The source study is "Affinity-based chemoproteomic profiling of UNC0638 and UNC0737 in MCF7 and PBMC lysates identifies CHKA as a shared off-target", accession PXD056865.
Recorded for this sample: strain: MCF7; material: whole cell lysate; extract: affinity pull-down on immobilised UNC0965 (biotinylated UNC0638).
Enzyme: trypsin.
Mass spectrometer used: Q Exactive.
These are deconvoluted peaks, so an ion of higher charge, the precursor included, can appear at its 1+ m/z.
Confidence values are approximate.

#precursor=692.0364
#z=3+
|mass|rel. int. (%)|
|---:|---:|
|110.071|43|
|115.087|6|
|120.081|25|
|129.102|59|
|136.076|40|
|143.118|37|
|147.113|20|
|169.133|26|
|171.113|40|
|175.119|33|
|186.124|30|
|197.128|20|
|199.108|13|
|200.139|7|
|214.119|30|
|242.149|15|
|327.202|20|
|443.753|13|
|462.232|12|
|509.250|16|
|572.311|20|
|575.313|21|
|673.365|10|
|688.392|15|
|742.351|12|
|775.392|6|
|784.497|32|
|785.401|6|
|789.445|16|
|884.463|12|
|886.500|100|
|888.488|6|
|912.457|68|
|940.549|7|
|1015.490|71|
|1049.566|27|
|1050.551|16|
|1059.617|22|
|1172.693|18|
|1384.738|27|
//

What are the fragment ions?
  175.12 y1
  462.23 y4
  575.31 y5
  688.39 y6
  789.45 y7
  886.50 y8
  443.75 y8^2+
  1049.57 y9
  171.11 b2
  242.15 b3
  775.39 b7
  912.46 b8
  143.12 a2
  884.46 a8
  199.11 internal PT
  110.07 Imm-H
  120.08 Imm-F
  136.08 Imm-Y

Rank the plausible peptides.
VAAFKEEHIYPTIIGTER, 99%